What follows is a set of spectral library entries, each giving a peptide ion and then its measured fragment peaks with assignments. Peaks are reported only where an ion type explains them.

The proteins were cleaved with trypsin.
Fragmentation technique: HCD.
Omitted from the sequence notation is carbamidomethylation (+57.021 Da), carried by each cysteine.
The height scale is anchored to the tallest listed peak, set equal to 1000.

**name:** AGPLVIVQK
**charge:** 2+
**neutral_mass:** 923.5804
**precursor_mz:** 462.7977
147.113 <329> "y1+", 226.119 <261> "b3+", 257.161 <205> "y2-H2O+", 258.143 <271> "y2-NH3+", 268.164 <133> "int(GPL)", 275.170 <312> "y2+", 310.212 <216> "int(PLV)", 311.209 <165> "a4+", 312.228 <52> "int(VIV)", 339.202 <67> "b4+"
341.219 <53> "int(IVQ)", 374.239 <363> "y3+", 398.768 <651> "y7++", 423.296 <145> "int(PLVI)", 487.324 <502> "y4+", 522.367 <63> "int(PLVIV)", 569.361 <61> "y5-NH3+", 586.391 <1000> "y5+", 699.475 <570> "y6+", 796.525 <200> "y7+"
Confidence: 99%